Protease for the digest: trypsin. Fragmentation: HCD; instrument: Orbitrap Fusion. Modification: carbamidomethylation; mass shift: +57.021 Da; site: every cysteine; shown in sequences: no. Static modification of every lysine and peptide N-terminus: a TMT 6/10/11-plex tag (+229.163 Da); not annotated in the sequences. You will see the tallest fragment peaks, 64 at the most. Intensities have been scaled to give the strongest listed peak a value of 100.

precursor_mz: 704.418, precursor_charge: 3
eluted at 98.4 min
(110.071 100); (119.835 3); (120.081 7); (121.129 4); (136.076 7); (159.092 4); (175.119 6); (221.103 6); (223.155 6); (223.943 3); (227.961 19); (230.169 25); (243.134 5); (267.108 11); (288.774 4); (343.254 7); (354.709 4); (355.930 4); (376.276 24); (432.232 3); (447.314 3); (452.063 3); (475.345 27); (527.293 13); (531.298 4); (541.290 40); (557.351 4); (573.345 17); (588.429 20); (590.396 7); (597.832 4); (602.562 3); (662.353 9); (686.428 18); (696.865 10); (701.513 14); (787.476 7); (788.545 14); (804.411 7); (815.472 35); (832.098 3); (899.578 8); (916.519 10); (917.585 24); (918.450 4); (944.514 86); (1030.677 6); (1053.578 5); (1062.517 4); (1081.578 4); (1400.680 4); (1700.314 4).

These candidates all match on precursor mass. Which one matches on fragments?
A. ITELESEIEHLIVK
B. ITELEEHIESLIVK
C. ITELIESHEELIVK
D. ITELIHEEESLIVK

Result: B, ITELEEHIESLIVK.

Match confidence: high, 99%
Labelled peaks: 376.276 [y1 +K], 475.345 [y2 +V], 588.429 [y3 +I], 701.513 [y4 +L], 788.545 [y5 +S], 917.585 [y6 +E], 1030.677 [y7 +I], 343.254 [b1 +I], 573.345 [b3 +TE], 686.428 [b4 +L], 815.472 [b5 +E], 944.514 [b6 +E], 1081.578 [b7 +H], 541.290 [b7^2+], 597.832 [b8^2+ +I], 662.353 [b9^2+ +E], 899.578 [y6-18], 696.865 [b10-18^2+], 787.476 [a5], 916.519 [a6], 1053.578 [a7], 243.134 [int EL], 267.108 [int EH], 110.071 [Imm-H], 230.169 [intact tag]